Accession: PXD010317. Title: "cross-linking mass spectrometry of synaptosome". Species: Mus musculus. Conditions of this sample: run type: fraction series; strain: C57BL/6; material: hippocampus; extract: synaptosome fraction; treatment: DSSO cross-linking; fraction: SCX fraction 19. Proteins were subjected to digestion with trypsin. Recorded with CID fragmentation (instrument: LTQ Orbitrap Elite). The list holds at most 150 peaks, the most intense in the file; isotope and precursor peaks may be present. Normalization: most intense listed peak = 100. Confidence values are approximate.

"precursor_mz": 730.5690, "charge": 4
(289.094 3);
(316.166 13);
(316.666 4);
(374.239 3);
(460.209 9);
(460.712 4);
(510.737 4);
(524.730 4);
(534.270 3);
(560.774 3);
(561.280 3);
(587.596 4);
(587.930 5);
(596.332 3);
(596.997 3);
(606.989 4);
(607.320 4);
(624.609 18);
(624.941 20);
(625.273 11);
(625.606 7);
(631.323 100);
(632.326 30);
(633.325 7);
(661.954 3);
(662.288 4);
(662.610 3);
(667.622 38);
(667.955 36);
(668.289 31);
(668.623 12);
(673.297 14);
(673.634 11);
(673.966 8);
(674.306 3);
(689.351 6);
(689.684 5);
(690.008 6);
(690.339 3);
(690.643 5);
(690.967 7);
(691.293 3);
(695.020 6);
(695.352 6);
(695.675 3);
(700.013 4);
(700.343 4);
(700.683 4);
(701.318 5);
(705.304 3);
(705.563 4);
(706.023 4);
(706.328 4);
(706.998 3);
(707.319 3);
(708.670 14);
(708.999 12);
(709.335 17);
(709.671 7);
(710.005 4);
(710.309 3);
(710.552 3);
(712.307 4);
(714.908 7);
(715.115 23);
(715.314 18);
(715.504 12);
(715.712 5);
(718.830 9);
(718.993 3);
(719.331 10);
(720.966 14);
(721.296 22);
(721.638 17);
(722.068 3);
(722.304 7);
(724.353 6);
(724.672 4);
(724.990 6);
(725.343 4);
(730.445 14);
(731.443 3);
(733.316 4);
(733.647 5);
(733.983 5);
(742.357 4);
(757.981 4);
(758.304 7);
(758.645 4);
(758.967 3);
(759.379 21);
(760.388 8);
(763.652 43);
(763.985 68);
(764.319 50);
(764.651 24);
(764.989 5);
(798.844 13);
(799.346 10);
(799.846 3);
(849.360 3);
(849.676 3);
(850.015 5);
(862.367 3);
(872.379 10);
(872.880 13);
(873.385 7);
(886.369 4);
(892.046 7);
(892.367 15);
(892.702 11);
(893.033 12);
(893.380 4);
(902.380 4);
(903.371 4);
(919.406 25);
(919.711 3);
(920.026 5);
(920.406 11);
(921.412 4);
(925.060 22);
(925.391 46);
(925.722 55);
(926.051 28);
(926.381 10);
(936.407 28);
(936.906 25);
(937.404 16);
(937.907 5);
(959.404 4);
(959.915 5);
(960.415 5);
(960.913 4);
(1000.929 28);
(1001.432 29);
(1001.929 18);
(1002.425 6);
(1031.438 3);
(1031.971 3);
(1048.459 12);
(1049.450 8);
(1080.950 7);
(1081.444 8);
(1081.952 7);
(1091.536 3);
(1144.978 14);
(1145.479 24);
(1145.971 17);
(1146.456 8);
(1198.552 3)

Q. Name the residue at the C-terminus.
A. Lysine (K)

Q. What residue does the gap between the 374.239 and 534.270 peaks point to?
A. gap=160.031; residue=cysteine (C) with carbamidomethylation; residue mass=160.031

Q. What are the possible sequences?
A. VLC[Carbamidomethyl]QDGHRC[Carbamidomethyl]PNVC[Carbamidomethyl]FQEC[Carbamidomethyl]QPC[Carbamidomethyl]QVK
Estimated probability: 0.99

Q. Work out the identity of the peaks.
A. 631.323 is y(5), 763.985 is b(18) 3+ iso1, 925.722 is b(22) 3+ iso2, 764.319 is b(18) 3+ iso2, 925.391 is b(22) 3+ iso1, 763.652 is b(18) 3+, 667.622 is b(16) 3+, 667.955 is b(16) 3+ iso1, 668.289 is b(16) 3+ iso2, 632.326 is y(5) iso1, 1001.432 is b(16) 2+ iso1, 926.051 is b(22) 3+ iso3, 1000.929 is b(16) 2+, 936.407 is b(15) 2+, 919.406 is y(7), 936.906 is b(15) 2+ iso1, 764.651 is b(18) 3+ iso3, 1145.479 is b(18) 2+ iso1, 721.296 is b(17) 3+ iso1, 925.060 is b(22) 3+, 759.379 is y(6), 624.941 is b(15) 3+ iso1, 1001.929 is b(16) 2+ iso2, 624.609 is b(15) 3+, 1145.971 is b(18) 2+ iso2, 937.404 is b(15) 2+ iso2, 673.297 is b(6), 1144.978 is b(18) 2+, 720.966 is b(17) 3+, 316.166 is y(5) 2+, 872.880 is b(14) 2+ iso1, 798.844 is b(13) 2+, 1048.459 is y(8), 668.623 is b(16) 3+ iso3, 920.406 is y(7) iso1, 625.273 is b(15) 3+ iso2, 872.379 is b(14) 2+, 719.331 is b(12) 2+ iso1, 799.346 is b(13) 2+ iso1, 718.830 is b(12) 2+, 460.209 is y(7) 2+, 1081.444 is b(17) 2+ iso1, 760.388 is y(6) iso1, 873.385 is b(14) 2+ iso2, 633.325 is y(5) iso2, 1081.952 is b(17) 2+ iso2, 625.606 is b(15) 3+ iso3, 1080.950 is b(17) 2+, 1002.425 is b(16) 2+ iso3, 937.907 is b(15) 2+ iso3, 524.730 is y(8) 2+, 662.288 is y(10) 2+, 316.666 is y(5) 2+ iso1, 460.712 is y(7) 2+ iso1, 921.412 is y(7) iso2, 902.380 is y(7)-NH3, 742.357 is y(6)-NH3, 534.270 is y(4), 289.094 is C[Carbamidomethyl]Q internal, 799.846 is b(13) 2+ iso2, 374.239 is y(3), 674.306 is b(6) iso1, 1031.438 is y(8)-NH3

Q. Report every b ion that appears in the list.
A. b6, b12, b13, b14, b15, b16, b17, b18 and b22.